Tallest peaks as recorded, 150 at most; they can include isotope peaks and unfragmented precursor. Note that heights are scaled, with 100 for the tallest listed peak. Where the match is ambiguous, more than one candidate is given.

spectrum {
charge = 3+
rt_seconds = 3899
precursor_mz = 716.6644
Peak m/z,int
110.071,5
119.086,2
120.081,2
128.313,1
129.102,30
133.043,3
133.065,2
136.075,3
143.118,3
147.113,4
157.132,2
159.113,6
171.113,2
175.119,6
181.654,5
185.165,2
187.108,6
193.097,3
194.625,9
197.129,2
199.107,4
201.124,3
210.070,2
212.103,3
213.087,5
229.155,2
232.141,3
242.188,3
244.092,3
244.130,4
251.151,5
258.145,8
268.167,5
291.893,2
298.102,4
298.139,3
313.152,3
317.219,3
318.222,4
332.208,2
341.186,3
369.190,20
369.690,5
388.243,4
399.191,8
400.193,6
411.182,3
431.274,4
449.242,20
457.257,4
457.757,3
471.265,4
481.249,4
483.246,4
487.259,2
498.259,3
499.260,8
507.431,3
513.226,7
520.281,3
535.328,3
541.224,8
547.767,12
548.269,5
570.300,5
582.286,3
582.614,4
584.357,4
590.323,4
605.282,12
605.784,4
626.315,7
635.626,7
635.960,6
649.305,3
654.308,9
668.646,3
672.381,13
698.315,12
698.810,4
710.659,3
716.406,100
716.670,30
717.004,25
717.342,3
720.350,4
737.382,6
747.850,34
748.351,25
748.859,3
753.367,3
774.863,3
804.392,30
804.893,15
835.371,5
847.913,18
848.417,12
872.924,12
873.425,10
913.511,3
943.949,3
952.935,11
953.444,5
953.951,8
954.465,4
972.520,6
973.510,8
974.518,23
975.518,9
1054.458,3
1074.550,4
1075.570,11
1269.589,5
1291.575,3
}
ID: SGVC[Carbamidomethyl]HIVADDELDAYDRGR
Confidence: 0.99
Not ruled out: -
Mods: carbamidomethylation on C4; Formula: C88H138N28O33S; Theoretical neutral mass: 2146.9702 Da; Cleavages seen: 13 of 18; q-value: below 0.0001; Protein: Biotin-dependent acetyl-/propionyl-coenzyme A carboxylase beta6 subunit (accD6, P9WQH5); Protein's organism: Mycobacterium tuberculosis; Measured neutral mass: 2146.971 Da; Residues whose order the peaks leave open: S1-G2, A8-D9, L12-D13, A14-D16
What each peak is: 110.07 immonium H, 133.04 immonium C(cam), 136.08 immonium Y, 175.12 y1, 194.63 y3^2+, 232.14 y2, 244.13 b3, 369.19 y6^2+, 369.69 y6^2+ iso1, 388.24 y3, 411.18 internal C[Carbamidomethyl]HI, 483.25 y8^2+, 513.23 a5, 541.22 b5, 547.77 y9^2+, 548.27 y9^2+ iso1, 605.28 y10^2+, 605.78 y10^2+ iso1, 626.32 a6, 635.63 y16^3+, 635.96 y16^3+ iso1, 649.31 y5-17, 654.31 b6, 668.65 y17^3+, 698.32 y12^2+, 710.66 precursor-18^3+, 716.67 precursor^3+, 717.00 precursor^3+ iso1, 717.34 precursor^3+ iso2, 720.35 y6-17, 737.38 y6, 747.85 y13^2+, 748.35 y13^2+ iso1, 748.86 y13^2+ iso2, 753.37 b7, 804.39 y14^2+, 804.89 y14^2+ iso1, 835.37 y7-17, 872.92 y15^2+, 873.43 y15^2+ iso1, 952.94 y16^2+, 953.44 y16^2+ iso1, 953.95 y16^2+ iso2, 1054.46 b10

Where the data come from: Organism(s): Mycobacterium tuberculosis H37Rv. Proteolysis was carried out with trypsin. Measured on Orbitrap Eclipse.